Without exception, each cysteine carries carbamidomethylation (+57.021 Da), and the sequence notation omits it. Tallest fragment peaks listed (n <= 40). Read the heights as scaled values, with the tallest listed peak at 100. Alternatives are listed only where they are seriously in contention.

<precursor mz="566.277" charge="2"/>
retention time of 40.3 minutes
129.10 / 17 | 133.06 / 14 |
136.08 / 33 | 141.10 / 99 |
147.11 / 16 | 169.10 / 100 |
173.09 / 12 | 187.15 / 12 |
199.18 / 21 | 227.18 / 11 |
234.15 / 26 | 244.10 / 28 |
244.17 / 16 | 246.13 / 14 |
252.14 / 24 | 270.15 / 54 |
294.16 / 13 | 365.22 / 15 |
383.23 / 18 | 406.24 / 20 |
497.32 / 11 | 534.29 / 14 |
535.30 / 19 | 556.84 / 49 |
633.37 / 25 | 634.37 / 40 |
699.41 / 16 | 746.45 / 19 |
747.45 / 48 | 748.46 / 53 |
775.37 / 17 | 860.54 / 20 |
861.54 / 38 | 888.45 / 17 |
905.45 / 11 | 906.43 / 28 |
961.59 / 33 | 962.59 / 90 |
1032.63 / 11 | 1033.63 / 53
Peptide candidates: {"DQLSGFSYSK": 0.90}
Mods: none
Formula: C50H74N12O18
Calculated mass: 1130.5244 Da
Explained intensity: 13%
Backbone bonds with an ion: 4 of 9
Taxon: Carnobacterium maltaromaticum
Observed mass: 1130.539 Da
Ions assigned: y1-18 = 129.10, immonium Y = 136.08, y1 = 147.11, y2 = 234.15, b2 = 244.10, y7 = 775.37, y8 = 888.45

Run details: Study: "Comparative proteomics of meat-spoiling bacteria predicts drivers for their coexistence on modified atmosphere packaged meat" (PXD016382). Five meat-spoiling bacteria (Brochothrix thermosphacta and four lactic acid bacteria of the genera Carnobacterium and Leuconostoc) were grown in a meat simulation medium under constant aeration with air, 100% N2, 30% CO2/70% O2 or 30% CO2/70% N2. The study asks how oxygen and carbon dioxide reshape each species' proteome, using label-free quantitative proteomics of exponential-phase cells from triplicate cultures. Experimental condition: material: bacterial cells; medium: meat simulation medium; time: exponential growth phase. Digested with trypsin. MS/MS on Q Exactive HF-X, fragmentation by HCD.